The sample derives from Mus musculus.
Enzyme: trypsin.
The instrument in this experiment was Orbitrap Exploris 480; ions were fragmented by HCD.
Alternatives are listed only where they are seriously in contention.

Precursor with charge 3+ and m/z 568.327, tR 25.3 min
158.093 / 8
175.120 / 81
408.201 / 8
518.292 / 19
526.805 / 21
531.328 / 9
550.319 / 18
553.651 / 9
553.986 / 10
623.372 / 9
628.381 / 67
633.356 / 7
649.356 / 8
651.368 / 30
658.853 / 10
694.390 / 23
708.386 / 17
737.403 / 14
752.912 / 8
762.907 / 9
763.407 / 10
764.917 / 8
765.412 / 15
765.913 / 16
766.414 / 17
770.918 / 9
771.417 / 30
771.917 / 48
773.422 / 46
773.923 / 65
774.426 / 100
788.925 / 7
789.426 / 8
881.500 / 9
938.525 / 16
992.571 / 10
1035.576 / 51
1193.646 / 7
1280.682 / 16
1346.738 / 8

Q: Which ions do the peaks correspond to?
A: y1-NH3 (158.093), y1 (175.120), y10-NH3++ (518.292), y10++ (526.805), y5 (531.328), b3 (550.319), a4 (623.372), y6 (628.381), b4-H2O (633.356), y13++ (649.356), b4 (651.368), b11++ (658.853), b12++ (708.386), y8-NH3 (881.500), y9-NH3 (938.525), y10-NH3 (1035.576), y12-NH3 (1193.646), y13-NH3 (1280.682)

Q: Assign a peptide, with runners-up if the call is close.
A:
1) [TMTpro]-TSGTPGNRPGSVIR (99%)